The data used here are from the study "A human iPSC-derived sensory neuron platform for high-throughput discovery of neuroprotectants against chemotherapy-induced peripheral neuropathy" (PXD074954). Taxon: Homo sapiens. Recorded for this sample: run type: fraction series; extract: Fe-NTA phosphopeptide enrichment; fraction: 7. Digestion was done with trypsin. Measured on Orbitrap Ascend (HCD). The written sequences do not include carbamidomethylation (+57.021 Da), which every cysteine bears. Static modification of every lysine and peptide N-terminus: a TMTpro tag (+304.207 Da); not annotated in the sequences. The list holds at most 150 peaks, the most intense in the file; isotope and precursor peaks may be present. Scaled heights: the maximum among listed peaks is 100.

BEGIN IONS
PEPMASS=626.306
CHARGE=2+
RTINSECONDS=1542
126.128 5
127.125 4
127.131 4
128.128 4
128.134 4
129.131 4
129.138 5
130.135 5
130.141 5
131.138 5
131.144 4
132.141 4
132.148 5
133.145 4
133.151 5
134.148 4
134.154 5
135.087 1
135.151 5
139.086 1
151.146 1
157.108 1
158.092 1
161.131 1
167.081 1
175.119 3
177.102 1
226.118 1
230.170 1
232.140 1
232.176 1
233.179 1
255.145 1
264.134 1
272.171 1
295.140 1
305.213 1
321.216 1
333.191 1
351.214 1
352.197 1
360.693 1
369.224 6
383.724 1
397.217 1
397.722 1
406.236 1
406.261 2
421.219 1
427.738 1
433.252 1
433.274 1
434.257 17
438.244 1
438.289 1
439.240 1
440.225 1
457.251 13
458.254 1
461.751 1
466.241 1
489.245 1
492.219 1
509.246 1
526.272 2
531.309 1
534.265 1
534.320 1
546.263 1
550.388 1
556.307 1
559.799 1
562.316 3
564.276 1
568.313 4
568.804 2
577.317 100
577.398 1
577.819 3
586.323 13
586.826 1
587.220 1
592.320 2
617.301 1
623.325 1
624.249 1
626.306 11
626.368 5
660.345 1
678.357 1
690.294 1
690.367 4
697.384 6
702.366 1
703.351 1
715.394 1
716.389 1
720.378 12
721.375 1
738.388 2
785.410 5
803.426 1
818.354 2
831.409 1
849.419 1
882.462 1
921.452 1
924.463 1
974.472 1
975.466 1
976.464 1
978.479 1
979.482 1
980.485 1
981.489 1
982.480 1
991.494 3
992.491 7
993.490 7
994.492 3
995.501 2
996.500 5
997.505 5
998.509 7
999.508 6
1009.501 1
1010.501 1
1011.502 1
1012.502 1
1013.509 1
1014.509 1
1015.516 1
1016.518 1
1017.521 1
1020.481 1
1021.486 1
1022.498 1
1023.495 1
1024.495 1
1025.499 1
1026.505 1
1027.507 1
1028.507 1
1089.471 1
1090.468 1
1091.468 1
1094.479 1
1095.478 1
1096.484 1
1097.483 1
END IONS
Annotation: 175.119: y1 +R, 232.140: y2 +G, 457.251: y4 +PQ, 624.249: y5 +S[+79.9663], 818.354: y7 +PP, 434.257: b1 +E, 531.309: b2 +P, 157.108: y1-H2O, 158.092: y1-NH3, 439.240: y4-H2O, 440.225: y4-NH3, 526.272: y5-H3PO4, 623.325: y6-H3PO4, 720.378: y7-H3PO4, 360.693: y7-H3PO4^2, 697.384: b4-H3PO4, 406.261: a1, 577.317: parent-H3PO4^2, 617.301: parent-H2O^2, 626.306: parent^2, 226.118: int. PQ, 587.220: int. PPS[+79.9663]PQ, 305.213: whole tag, 126.128: reporter, 127.125: reporter, 127.131: reporter, 128.128: reporter, 128.134: reporter, 129.131: reporter, 129.138: reporter, 130.135: reporter, 130.141: reporter, 131.138: reporter, 131.144: reporter, 132.141: reporter, 132.148: reporter, 133.145: reporter, 133.151: reporter, 134.148: reporter, 134.154: reporter, 135.151: reporter, 458.254: y4 iso1, 577.819: parent-H3PO4^2 iso1, 721.375: y7-H3PO4 iso1
Peptide: EPPS[+79.9663]PQGR - 99%
PTMs: phosphorylation on S4
Chemical formula: C44[13C]7H84N13[15N]2O19P
Theoretical neutral mass: 1250.5981 Da
Explained intensity: 66%
Bonds covered: 6 of 7
Protein match: MAP kinase-activating death domain protein (MADD, Q8WXG6)
Observed mass: 1250.597 Da
Stretches of unproven order: P5-Q6